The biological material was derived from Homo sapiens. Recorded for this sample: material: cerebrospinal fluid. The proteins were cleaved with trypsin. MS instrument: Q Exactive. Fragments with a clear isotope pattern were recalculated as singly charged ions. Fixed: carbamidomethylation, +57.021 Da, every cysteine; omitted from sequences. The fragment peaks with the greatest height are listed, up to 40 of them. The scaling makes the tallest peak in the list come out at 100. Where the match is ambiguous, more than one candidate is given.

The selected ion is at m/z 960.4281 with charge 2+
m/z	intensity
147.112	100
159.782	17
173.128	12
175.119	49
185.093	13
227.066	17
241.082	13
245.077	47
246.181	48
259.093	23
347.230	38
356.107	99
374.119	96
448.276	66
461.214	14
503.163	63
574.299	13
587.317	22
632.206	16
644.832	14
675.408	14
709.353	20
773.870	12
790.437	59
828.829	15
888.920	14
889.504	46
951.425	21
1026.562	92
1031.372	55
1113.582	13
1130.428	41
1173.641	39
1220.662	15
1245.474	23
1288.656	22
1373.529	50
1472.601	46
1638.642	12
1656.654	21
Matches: {"[Formyl]-DTEEEDFHVDQVTTVK": "strong, 85%", "something unlisted": "very weak, 15%"}
Mods: formylation on the N-terminus; Chemical formula: C81H122N20O34; Calculated mass: 1918.8432 Da; Cleavages seen: 15 of 15; Source protein: Alpha-1-antitrypsin (SERPINA1, P01009); Species: Homo sapiens; Neutral mass: 1918.842 Da; Residues the ladder does not order: none
Explained peaks: 147.11 (y_1), 356.11 (b_3-H2O), 374.12 (b_3), 1026.56 (y_9), 448.28 (y_4), 503.16 (b_4), 790.44 (y_7), 1031.37 (b_8), 1373.53 (b_11), 246.18 (y_2), 245.08 (b_2), 1472.60 (b_12), 889.50 (y_8), 1130.43 (b_9), 1173.64 (y_10), 347.23 (y_3), 259.09 (EE internal), 1245.47 (b_10), 587.32 (y_10^2), 1288.66 (y_11), 951.43 (prec-H2O^2), 1656.65 (b_14-H2O), 709.35 (y_12^2), 227.07 (b_2-H2O), 632.21 (b_5), 828.83 (b_14-H2O^2), 644.83 (y_11^2), 888.92 (y_15^2), 675.41 (y_6), 241.08 (EE-H2O internal), 773.87 (y_13^2)